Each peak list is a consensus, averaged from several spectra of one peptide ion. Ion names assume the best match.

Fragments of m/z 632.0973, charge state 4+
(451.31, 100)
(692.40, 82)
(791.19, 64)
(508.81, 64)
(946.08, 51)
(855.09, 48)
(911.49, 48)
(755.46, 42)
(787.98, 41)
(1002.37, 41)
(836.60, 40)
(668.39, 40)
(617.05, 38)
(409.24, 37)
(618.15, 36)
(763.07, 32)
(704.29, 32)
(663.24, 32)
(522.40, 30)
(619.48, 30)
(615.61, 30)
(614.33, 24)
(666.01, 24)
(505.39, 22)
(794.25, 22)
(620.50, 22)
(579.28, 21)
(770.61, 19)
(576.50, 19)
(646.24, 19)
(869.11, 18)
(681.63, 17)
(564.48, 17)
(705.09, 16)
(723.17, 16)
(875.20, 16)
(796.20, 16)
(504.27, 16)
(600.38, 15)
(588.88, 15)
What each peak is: 451.31 [y1 +K[+304.2054]]; 522.40 [y2 +A]; 692.40 [y4 +GL]; 755.46 [y11++]; 791.19 [y12++ +A]; 855.09 [y13++ +Q]; 911.49 [y14++ +L]; 576.50 [b3 +[+304.2054]-EAA]; 704.29 [b4 +Q]; 787.98 [b12++]; 946.08 [b15++ +MQG]; 1002.37 [b16++ +L]; 504.27 [y2-H2O]; 505.39 [b2 or y2-NH3]
Matches:
* [+304.2054]-EAAQLQAC[+57.0215]LDAVMQGLAK[+304.2054] (confidence 99%)
Modified residues: an iTRAQ 8-plex tag on the N-terminus, carbamidomethylation on C8 and an iTRAQ 8-plex tag on K18
Formula: C94[13C]14H185N29[15N]2O33S2
Calculated monoisotopic mass: 2524.3603 Da
Intensity explained: 48%
Protein: Arginine biosynthesis bifunctional protein ArgJ, chloroplastic (At2g37500, Q9ZUR7)
Location: 312-329
Stretches of unproven order: E1-A3, C8-V12, M13-Q14

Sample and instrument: Sample source (organism): Arabidopsis thaliana. Peptides were fragmented with CID. Low-resolution MS/MS; allow 0.5 m/z on fragment masses.